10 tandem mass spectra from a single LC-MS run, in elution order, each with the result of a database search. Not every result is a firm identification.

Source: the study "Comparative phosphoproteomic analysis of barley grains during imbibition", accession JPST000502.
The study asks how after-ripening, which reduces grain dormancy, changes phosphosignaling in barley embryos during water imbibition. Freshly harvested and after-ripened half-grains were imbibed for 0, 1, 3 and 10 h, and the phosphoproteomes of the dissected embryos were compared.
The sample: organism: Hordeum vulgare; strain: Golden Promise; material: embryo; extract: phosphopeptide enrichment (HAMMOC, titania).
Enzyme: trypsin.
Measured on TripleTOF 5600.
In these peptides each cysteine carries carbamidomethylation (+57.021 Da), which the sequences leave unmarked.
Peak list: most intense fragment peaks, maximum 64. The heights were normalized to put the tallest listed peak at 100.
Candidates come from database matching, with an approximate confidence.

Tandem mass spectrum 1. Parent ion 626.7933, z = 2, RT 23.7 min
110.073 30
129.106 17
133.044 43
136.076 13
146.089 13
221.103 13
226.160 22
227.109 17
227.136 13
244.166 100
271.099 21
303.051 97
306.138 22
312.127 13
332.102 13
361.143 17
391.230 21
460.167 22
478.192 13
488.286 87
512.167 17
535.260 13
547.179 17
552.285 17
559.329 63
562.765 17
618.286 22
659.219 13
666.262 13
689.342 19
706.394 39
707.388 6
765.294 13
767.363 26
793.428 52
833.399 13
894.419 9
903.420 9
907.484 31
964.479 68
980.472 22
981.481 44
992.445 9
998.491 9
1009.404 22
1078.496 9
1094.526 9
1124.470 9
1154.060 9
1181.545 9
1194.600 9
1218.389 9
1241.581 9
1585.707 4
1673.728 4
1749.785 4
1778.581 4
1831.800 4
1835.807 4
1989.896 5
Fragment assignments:
m/z 244.166: y2 +PK
m/z 391.230: y3 +F
m/z 488.286: y4 +P
m/z 559.329: y5 +A
m/z 706.394: y6 +F
m/z 793.428: y7 +S
m/z 907.484: y8 +N
m/z 964.479: y9 +G
m/z 562.765: y10++ +C
m/z 1181.545: y11 +G
m/z 460.167: b5
m/z 765.294: b8 +SFA
m/z 1009.404: b10 +PF
m/z 227.136: y2-NH3
m/z 618.286: precursor-NH3++
m/z 332.102: internal CGN
m/z 133.044: immonium C(cam)
Ranking:
  AGCGNSFAPFPK 0.99
PTMs: only the fixed ones; Elemental formula: C56H81N15O16S

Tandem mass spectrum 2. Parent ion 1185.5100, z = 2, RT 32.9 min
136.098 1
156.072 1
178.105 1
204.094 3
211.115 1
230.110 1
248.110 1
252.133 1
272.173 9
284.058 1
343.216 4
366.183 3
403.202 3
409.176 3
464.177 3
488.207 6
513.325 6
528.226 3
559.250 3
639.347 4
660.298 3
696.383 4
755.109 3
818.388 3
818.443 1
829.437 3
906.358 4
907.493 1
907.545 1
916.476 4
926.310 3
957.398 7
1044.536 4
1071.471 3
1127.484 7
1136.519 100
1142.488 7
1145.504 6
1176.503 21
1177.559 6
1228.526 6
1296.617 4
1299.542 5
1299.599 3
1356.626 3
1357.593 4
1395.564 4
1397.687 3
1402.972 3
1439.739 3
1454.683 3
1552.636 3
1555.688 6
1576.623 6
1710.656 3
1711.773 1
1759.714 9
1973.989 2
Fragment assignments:
m/z 272.173: y2 +PR
m/z 1071.471: y11
m/z 1142.488: y12 +A
m/z 1552.636: y16
m/z 488.207: b5
m/z 559.250: b6 +A
m/z 660.298: b7 +T
m/z 1228.526: b13
m/z 1299.542: b14 +A
m/z 639.347: y7-H3PO4
m/z 696.383: y8-H3PO4
m/z 916.476: y10-H3PO4
m/z 1044.536: y12-H3PO4
m/z 1296.617: y14-H3PO4
m/z 1454.683: y16-H3PO4
m/z 1759.714: b20-H3PO4
m/z 1136.519: precursor-H3PO4++
m/z 1176.503: precursor-H2O++
Ranking:
  (pyro)-QVGYGATGTGTHDAGGYGGS(ph)GIAPR 0.99
PTMs: cyclisation to pyroglutamate on the N-terminus and phosphorylation on S20; Elemental formula: C97H145N30O38P

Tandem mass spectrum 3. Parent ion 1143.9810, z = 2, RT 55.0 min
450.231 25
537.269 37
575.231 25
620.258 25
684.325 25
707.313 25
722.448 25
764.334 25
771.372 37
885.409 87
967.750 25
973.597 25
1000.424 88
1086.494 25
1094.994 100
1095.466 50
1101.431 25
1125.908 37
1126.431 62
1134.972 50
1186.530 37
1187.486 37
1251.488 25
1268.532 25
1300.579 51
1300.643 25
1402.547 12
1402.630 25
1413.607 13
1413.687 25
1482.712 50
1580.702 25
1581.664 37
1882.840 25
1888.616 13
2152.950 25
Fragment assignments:
m/z 450.231: y4
m/z 537.269: y5 +S
m/z 684.325: y6 +F
m/z 771.372: y7 +S
m/z 885.409: y8 +N
m/z 1000.424: y9 +D
m/z 1186.530: y11 +SV
m/z 1300.579: y12 +N
m/z 1413.687: y13 +L
m/z 707.313: b7
m/z 1101.431: b10 +S(ph)LN
m/z 1402.547: b13 +SVD
m/z 1094.994: precursor-H3PO4++
m/z 1134.972: precursor-H2O++
Ranking:
  AGFESTNS(ph)LNSVDNSFSSTSR 0.55
  AGFES(ph)TNSLNSVDNSFSSTSR 0.25
  AGFEST(ph)NSLNSVDNSFSSTSR 0.20

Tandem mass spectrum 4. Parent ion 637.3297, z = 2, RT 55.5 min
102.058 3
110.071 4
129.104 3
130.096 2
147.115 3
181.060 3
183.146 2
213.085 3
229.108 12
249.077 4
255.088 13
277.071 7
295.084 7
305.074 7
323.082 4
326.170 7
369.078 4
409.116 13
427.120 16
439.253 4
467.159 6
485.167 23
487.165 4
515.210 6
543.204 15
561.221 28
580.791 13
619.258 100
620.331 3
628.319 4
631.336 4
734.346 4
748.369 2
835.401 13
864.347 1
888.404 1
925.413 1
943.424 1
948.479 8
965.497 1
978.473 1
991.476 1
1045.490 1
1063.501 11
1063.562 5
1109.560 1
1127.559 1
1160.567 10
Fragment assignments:
m/z 147.115: y1 +K
m/z 748.369: y7
m/z 835.401: y8 +S
m/z 948.479: y9 +L
m/z 1063.501: y10 +D
m/z 1160.567: y11 +P
m/z 580.791: y11++
m/z 326.170: b3 +LPD
m/z 439.253: b4 +L
m/z 1127.559: b11
m/z 129.104: y1-H2O
m/z 1045.490: y10-H2O
m/z 183.146: a2
m/z 628.319: precursor-H2O++
Ranking:
  LPDLSGAMVNEK 0.90
PTMs: none; Elemental formula: C54H92N14O19S

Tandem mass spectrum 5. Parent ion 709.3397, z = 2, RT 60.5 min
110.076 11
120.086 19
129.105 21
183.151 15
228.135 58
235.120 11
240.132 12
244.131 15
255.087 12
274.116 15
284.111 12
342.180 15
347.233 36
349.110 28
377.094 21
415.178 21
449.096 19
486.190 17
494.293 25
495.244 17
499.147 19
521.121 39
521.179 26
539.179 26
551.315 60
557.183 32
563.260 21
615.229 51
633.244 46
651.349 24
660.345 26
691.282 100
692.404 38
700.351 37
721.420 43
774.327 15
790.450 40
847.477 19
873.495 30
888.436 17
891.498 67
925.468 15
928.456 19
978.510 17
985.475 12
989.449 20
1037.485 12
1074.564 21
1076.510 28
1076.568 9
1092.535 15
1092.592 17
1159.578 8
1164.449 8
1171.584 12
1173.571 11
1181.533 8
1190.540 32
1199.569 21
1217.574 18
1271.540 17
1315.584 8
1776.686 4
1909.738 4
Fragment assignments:
m/z 347.233: y3 +SLK
m/z 494.293: y4 +F
m/z 551.315: y5 +G
m/z 721.420: y7 +GI
m/z 888.436: y8 +S(ph)
m/z 495.244: y9++ +T
m/z 1076.510: y10 +S
m/z 1190.540: y11 +N
m/z 228.135: b2 +LN
m/z 342.180: b3 +N
m/z 790.450: y8-H3PO4
m/z 891.498: y9-H3PO4
m/z 978.510: y10-H3PO4
m/z 1092.592: y11-H3PO4
m/z 1173.571: b12-H3PO4
m/z 660.345: precursor-H3PO4++
m/z 700.351: precursor-H2O++
Ranking:
  LNNSTS(ph)GIGFSLK 0.99
PTMs: phosphorylation on S6; Elemental formula: C58H97N16O23P

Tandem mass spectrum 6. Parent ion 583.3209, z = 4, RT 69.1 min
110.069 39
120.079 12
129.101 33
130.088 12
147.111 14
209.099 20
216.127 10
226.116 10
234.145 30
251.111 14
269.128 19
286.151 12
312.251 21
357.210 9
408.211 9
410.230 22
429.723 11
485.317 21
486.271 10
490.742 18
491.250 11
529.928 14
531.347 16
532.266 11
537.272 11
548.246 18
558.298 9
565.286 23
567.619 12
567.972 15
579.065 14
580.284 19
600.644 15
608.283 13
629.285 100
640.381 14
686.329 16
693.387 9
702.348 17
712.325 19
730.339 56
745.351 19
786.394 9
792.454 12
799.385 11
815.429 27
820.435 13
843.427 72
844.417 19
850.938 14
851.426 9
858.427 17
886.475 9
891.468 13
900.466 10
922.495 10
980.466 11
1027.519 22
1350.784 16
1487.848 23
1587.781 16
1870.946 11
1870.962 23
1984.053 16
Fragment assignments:
m/z 147.111: y1 +K
m/z 234.145: y2 +S
m/z 531.347: y5 +ALL
m/z 640.381: y11++
m/z 1350.784: y12 +A
m/z 1487.848: y13 +H
m/z 286.151: b2 +ER
m/z 629.285: b5 +VED
m/z 730.339: b6 +T
m/z 843.427: b7 +L
m/z 980.466: b8 +H
m/z 490.742: b8++
m/z 1587.781: b13
m/z 529.928: b13+++
m/z 850.938: b14++ +L
m/z 567.619: b14+++
m/z 900.466: b15++ +V
m/z 600.644: b15+++
m/z 1870.946: b16 +A
m/z 1984.053: b17 +L
m/z 129.101: y1-H2O
m/z 130.088: y1-NH3
m/z 792.454: y14-NH3++
m/z 269.128: b2-NH3
m/z 712.325: b6-H2O
m/z 891.468: b15-H2O++
m/z 815.429: a7
m/z 579.065: precursor-NH3++++
m/z 408.211: internal HRN
m/z 110.069: immonium H
Ranking:
  ERVEDTLHAHRNELVALLSK 0.98
PTMs: none; Elemental formula: C100H168N32O32

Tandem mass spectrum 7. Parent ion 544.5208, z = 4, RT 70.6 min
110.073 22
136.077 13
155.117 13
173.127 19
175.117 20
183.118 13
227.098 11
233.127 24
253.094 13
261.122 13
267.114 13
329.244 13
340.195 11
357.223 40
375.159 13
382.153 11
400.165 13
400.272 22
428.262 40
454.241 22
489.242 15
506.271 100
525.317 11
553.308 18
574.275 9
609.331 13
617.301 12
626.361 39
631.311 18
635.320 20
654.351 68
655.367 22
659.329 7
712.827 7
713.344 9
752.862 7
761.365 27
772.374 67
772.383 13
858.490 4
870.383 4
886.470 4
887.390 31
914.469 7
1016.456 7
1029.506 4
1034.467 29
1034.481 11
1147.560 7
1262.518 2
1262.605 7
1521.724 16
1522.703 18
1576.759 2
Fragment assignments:
m/z 175.117: y1 +R
m/z 506.271: y4 +PSF
m/z 635.320: y5 +E
m/z 772.374: y6 +H
m/z 887.390: y7 +D
m/z 1034.467: y8 +F
m/z 1147.560: y9 +L
m/z 574.275: y9++
m/z 631.311: y10++ +N
m/z 712.827: y11++ +Y
m/z 1521.724: y12 +P
m/z 761.365: y12++
m/z 357.223: b3 +TVR
m/z 428.262: b4 +A
m/z 525.317: b5 +P
m/z 654.351: b6 +E
m/z 914.469: b8 +PY
m/z 489.242: y4-NH3
m/z 617.301: y5-H2O
m/z 870.383: y7-NH3
m/z 1016.456: y8-H2O
m/z 340.195: b3-NH3
m/z 173.127: a2
m/z 626.361: a6
m/z 233.127: internal PY-CO
m/z 253.094: internal DH
m/z 261.122: internal PY
m/z 454.241: internal RAPE
m/z 110.073: immonium H
m/z 136.077: immonium Y
Ranking:
  TVRAPEPYNLFDHEPSFR 0.99
PTMs: none; Elemental formula: C99H143N27O29

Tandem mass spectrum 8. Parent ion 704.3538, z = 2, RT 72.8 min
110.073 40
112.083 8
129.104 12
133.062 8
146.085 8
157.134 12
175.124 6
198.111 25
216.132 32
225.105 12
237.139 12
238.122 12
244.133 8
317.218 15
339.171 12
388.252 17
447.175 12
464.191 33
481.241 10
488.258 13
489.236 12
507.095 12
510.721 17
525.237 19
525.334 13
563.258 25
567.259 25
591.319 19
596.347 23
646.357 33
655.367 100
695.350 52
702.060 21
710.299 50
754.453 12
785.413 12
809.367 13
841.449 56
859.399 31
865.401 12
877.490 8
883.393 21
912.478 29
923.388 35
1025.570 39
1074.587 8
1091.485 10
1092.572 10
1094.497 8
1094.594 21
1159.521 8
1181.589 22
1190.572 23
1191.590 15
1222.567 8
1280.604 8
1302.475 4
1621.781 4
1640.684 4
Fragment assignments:
m/z 317.218: y3 +VAK
m/z 388.252: y4 +A
m/z 596.347: y6 +AH
m/z 841.449: y9 +SSA
m/z 912.478: y10 +A
m/z 1025.570: y11 +L
m/z 216.132: b2 +KS
m/z 567.259: b5 +S(ph)LA
m/z 883.393: b9
m/z 510.721: b10++ +H
m/z 1091.485: b11 +A
m/z 1190.572: b12 +V
m/z 1094.594: y12-H3PO4
m/z 591.319: y13-H3PO4++
m/z 785.413: b9-H3PO4
m/z 1092.572: b12-H3PO4
m/z 655.367: precursor-H3PO4++
m/z 695.350: precursor-H2O++
m/z 110.073: immonium H
Ranking:
  KSS(ph)LASSAAHAVAK 0.95
PTMs: phosphorylation on S3; Elemental formula: C56H99N18O22P

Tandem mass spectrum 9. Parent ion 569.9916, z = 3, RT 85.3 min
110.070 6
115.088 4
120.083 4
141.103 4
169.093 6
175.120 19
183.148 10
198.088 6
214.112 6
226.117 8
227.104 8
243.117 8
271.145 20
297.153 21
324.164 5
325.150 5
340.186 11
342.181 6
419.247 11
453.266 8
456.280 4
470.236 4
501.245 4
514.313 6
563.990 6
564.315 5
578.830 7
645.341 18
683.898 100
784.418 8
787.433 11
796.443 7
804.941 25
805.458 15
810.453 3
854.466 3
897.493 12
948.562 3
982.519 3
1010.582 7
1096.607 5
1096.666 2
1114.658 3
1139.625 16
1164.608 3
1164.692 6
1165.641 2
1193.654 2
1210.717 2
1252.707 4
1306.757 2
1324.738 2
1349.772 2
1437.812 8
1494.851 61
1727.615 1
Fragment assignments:
m/z 175.120: y1 +R
m/z 419.247: y3 +ML
m/z 645.341: y5 +PE
m/z 514.313: y8++ +LIR
m/z 578.830: y9++ +E
m/z 683.898: y11++ +PI
m/z 1437.812: y12 +A
m/z 1494.851: y13 +G
m/z 804.941: y14++ +N
m/z 271.145: b3 +VNG
m/z 342.181: b4 +A
m/z 784.418: y6-NH3
m/z 897.493: y7-NH3
m/z 1010.582: y8-NH3
m/z 1139.625: y9-NH3
m/z 1252.707: y10-NH3
m/z 1349.772: y11-NH3
m/z 796.443: y14-NH3++
m/z 324.164: b4-H2O
m/z 325.150: b4-NH3
m/z 563.990: precursor-H2O+++
m/z 564.315: precursor-NH3+++
m/z 227.104: internal PE
m/z 340.186: internal PIE
Ranking:
  VNGAPIELIRPEMLR 0.99
PTMs: none; Elemental formula: C75H130N22O21S

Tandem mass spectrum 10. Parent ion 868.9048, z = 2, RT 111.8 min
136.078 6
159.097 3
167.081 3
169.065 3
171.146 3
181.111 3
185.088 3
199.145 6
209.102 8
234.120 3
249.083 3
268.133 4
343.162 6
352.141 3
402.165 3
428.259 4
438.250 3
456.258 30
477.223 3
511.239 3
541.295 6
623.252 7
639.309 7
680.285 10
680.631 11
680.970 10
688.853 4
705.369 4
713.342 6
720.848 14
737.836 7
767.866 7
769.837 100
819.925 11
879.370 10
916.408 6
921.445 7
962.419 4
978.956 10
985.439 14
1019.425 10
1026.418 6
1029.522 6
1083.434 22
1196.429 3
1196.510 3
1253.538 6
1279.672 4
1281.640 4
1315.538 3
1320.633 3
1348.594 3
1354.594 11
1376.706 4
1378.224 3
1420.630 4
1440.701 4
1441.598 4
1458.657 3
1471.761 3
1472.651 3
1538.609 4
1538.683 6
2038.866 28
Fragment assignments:
m/z 456.258: y4
m/z 623.252: y5 +S(ph)
m/z 879.370: y8 +AAN
m/z 1026.418: y9 +M(ox)
m/z 1083.434: y10 +G
m/z 1196.510: y11 +I
m/z 1253.538: y12 +G
m/z 1354.594: y13 +T
m/z 1441.598: y14 +S
m/z 1538.683: y15 +P
m/z 769.837: y15++
m/z 199.145: b2 +VV
m/z 541.295: b6
m/z 438.250: y4-H2O
m/z 639.309: y6-H3PO4
m/z 985.439: y10-H3PO4
m/z 1440.701: y15-H3PO4
m/z 720.848: y15-H3PO4++
m/z 737.836: y15-CH4SO++
m/z 1458.657: b15-NH3
m/z 171.146: a2
m/z 819.925: precursor-H3PO4++
m/z 343.162: internal PSTG
Ranking:
  VVPSTGIGM(ox)AANS(ph)PPSR 0.99
PTMs: oxidation on M9 and phosphorylation on S13; Elemental formula: C69H118N21O27PS